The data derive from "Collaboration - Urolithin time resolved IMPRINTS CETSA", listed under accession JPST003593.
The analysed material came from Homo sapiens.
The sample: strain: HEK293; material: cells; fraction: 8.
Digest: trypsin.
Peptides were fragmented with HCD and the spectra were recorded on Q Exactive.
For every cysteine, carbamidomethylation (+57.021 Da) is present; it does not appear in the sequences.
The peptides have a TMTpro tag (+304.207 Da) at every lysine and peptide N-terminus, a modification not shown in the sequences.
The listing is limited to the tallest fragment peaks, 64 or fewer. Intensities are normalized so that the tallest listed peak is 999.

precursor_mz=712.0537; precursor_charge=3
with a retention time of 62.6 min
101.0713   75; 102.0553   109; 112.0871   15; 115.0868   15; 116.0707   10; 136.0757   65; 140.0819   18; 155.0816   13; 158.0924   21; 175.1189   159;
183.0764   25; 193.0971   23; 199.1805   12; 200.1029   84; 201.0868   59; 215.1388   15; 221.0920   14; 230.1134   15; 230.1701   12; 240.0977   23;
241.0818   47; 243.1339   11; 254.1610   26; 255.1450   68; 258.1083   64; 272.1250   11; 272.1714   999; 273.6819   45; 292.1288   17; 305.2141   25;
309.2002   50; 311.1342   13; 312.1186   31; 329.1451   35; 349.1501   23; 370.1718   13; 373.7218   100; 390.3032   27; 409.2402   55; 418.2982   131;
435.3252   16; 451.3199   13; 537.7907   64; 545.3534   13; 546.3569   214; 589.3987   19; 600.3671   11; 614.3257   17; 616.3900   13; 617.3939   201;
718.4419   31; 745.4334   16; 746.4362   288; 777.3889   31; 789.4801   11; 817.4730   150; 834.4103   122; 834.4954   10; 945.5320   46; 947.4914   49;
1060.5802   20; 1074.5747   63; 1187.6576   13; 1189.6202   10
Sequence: LQAEAQELLGYQVDPR, confident, 99%
Modified residues: only the fixed ones
Elemental formula: C88[13C]7H153N23[15N]2O30
Monoisotopic mass: 2133.1391 Da
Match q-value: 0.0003
Protein: Large ribosomal subunit protein mL64 (GADD45GIP1, Q8TAE8)
Organism: Homo sapiens
Precursor neutral mass: 2133.139 Da
Ion assignments:
101.0713   75 (Imm-Q); 102.0553   109 (Imm-E); 112.0871   15 (Imm-R-NH3); 115.0868   15 (?); 116.0707   10 (?); 136.0757   65 (Imm-Y); 140.0819   18 (?); 155.0816   13 (?); 158.0924   21 (y1-NH3); 175.1189   159 (y1);
183.0764   25 (internal AE-H2O); 193.0971   23 (internal GY-CO); 199.1805   12 (?); 200.1029   84 (internal QA); 201.0868   59 (internal AE); 215.1388   15 (internal EL-CO); 221.0920   14 (internal GY); 230.1134   15 (internal QE-CO); 230.1701   12 (?); 240.0977   23 (internal QE-H2O);
241.0818   47 (?); 243.1339   11 (internal EL); 254.1610   26 (y2-H2O); 255.1450   68 (y2-NH3); 258.1083   64 (internal QE); 272.1250   11 (internal AEA); 272.1714   999 (y2); 273.6819   45 (?); 292.1288   17 (internal YQ); 305.2141   25 (intact tag);
309.2002   50 (?); 311.1342   13 (internal QAE-H2O); 312.1186   31 (?); 329.1451   35 (internal QAE); 349.1501   23 (internal GYQ); 370.1718   13 (y3-NH3); 373.7218   100 (?); 390.3032   27 (a1); 409.2402   55 (?); 418.2982   131 (b1);
435.3252   16 (?); 451.3199   13 (?); 537.7907   64 (?); 545.3534   13 (?); 546.3569   214 (b2); 589.3987   19 (a3); 600.3671   11 (b3-NH3); 614.3257   17 (y5); 616.3900   13 (?); 617.3939   201 (b3);
718.4419   31 (a4); 745.4334   16 (?); 746.4362   288 (b4); 777.3889   31 (y6); 789.4801   11 (a5); 817.4730   150 (b5); 834.4103   122 (y7); 834.4954   10 (?); 945.5320   46 (b6); 947.4914   49 (y8);
1060.5802   20 (y9); 1074.5747   63 (b7); 1187.6576   13 (b8); 1189.6202   10 (y10)